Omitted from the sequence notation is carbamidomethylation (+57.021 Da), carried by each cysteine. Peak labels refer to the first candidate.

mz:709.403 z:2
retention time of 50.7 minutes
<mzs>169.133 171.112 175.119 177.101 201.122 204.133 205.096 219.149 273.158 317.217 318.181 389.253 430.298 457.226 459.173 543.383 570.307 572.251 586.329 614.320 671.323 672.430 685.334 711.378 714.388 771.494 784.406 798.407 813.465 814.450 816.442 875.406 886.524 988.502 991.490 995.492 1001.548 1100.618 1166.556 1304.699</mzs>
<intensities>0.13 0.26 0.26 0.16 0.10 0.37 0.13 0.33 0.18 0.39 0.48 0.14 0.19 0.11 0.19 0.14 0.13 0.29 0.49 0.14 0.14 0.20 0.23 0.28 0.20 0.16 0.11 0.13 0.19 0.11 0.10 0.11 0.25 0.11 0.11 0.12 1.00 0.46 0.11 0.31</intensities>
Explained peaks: 204.133 [y2+ +GK], 317.217 [y3+ +L], 430.298 [y4+ +I], 543.383 [y5+ +L], 672.430 [y6+ +E], 771.494 [y7+ +V], 886.524 [y8+ +D], 1001.548 [y9+ +D], 1100.618 [y10+ +V], 1304.699 [y12+ +GF], 171.112 [b2+ +IG], 318.181 [b3+ +F], 875.406 [b8+], 988.502 [b9+ +L], 177.101 [internal GF-CO], 205.096 [internal GF], 457.226 [internal DVEL], 459.173 [internal DDVE]
Best hit: IGFVDDVELILGK (almost certain, 99%)
Modifications: none
Matched intensity: 56%
Backbone bonds with an ion: 11 of 12
Measured neutral mass: 1416.791 Da

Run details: The origin of the sample is Nicotiana benthamiana. Conditions of this sample: material: leaf; treatment: vehicle (DMSO). Peptides were generated by digestion with trypsin. The instrument in this experiment was Q Exactive; ions were fragmented by HCD.